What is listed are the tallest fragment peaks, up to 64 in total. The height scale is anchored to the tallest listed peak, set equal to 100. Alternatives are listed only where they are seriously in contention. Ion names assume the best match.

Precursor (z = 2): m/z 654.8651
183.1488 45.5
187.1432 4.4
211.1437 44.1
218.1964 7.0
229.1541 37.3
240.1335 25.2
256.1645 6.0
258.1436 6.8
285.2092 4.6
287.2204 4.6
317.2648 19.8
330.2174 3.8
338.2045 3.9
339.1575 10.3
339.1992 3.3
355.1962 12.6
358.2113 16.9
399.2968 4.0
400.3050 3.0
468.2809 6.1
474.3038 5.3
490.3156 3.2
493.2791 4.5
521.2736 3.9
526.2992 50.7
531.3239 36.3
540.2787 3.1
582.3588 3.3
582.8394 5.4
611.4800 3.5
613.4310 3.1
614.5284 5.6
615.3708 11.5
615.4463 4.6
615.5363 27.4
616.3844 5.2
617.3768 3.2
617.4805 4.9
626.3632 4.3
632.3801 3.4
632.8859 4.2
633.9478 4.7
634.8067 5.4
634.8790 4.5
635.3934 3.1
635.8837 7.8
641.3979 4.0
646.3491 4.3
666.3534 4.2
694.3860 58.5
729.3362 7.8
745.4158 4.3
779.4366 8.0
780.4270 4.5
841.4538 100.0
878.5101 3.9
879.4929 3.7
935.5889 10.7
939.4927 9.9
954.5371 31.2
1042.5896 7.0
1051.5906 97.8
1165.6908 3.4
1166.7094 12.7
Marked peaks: 474.3038 [y4], 531.3239 [y5], 694.3860 [y6], 841.4538 [y7], 954.5371 [y8], 1051.5906 [y9], 526.2992 [y9²⁺], 582.8394 [y10²⁺], 258.1436 [b2], 355.1962 [b3], 468.2809 [b4], 240.1335 [b2-H2O], 646.3491 [precursor-NH3²⁺], 183.1488 [int(LP-CO)], 211.1437 [int(LP)], 358.2113 [int(PLF)], 521.2736 [int(PLFY)]
Candidates, best first:
#1 [+43.0058]-TLPLFYGSIVR (99%)
Mods: carbamylation on the N-terminus; Chemical formula: C62H97N15O16; Share of listed intensity explained: 63%; Bond coverage: 7 of 10; Protein's organism: Homo sapiens; Neutral mass: 1307.716 Da; Residues the ladder does not order: S8-R11

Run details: Derived from Homo sapiens. The sample: strain: BT-474; material: cultured breast cancer cells; extract: full proteome, hydrophilic strong anion exchange fractionation; fraction: 2. Enzymatic digestion was performed using trypsin. Frag. method: HCD.